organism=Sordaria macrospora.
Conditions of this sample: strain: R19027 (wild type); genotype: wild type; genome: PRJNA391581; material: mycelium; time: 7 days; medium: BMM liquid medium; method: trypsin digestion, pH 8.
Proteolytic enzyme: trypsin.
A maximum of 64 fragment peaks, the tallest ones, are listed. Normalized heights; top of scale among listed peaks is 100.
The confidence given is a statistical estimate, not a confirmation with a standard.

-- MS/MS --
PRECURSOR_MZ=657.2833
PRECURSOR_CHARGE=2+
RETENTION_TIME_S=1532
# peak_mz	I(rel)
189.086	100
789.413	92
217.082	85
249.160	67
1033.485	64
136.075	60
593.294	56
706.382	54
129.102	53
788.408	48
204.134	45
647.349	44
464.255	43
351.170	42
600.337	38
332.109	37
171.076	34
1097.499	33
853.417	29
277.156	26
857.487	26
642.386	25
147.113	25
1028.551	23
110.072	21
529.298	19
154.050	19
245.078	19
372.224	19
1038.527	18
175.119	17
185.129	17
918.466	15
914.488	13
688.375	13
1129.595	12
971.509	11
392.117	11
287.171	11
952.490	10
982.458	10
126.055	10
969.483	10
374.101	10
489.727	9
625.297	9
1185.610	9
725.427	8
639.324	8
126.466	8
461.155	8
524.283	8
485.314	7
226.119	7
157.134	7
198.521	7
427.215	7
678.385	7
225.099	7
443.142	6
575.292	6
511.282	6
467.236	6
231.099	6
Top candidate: SEDEM[+15.9949]LELM[+15.9949]GK
ID confidence: 99%
Chemical formula: C52H88N12O23S2; Monoisotopic mass: 1312.5527 Da; Bonds covered: 9 of 10; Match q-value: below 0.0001; Source protein: peptidyl-tRNA hydrolase (SMACR_06225, A0A8S8ZMI5); Organism: Sordaria macrospora; Measured neutral mass: 1312.552 Da; Residues whose order the peaks leave open: S1-E2
Fragment matches:
  129.102 y1-H2O
  147.113 y1
  189.086 a2
  204.134 y2
  217.082 b2
  287.171 y3-CH4SO
  332.109 b3
  351.170 y3
  427.215 y7++
  443.142 b4-H2O
  461.155 b4
  464.255 y4
  529.298 y5-CH4SO
  575.292 y5-H2O
  593.294 y5
  642.386 y6-CH4SO
  688.375 y6-H2O
  706.382 y6
  789.413 y7-CH4SO
  853.417 y7
  918.466 y8-CH4SO
  982.458 y8
  1033.485 y9-CH4SO
  1097.499 y9